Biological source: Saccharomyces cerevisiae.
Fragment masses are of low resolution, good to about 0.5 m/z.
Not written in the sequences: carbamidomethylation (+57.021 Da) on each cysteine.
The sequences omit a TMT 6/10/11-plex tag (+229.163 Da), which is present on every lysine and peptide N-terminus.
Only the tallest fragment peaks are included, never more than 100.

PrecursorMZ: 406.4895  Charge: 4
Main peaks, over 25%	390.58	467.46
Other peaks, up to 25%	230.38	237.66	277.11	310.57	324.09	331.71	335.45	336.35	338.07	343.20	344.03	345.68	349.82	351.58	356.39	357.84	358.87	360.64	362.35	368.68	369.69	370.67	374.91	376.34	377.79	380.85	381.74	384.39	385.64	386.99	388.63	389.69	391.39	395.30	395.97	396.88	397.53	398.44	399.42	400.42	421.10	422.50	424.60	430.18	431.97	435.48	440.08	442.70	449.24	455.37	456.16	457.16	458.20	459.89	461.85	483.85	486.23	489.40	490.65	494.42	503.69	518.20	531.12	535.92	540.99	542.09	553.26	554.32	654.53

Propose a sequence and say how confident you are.
  LLPHASRPIM(+15.99)SR (prob. 95%)

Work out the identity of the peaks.
343.20,b1
345.68,b4++
388.63,y6++
431.97,y7++
467.46,y8++
535.92,y9++
553.26,b3
554.32,b3 M+1

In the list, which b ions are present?
b1, b3 and b4.

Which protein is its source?
Serine/threonine-protein kinase HRK1 (HRK1, Q08732), residues 690 to 701.

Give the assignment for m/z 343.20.
The annotation at m/z 343.20 is b1, which stands for the first residue (L), charge 1+.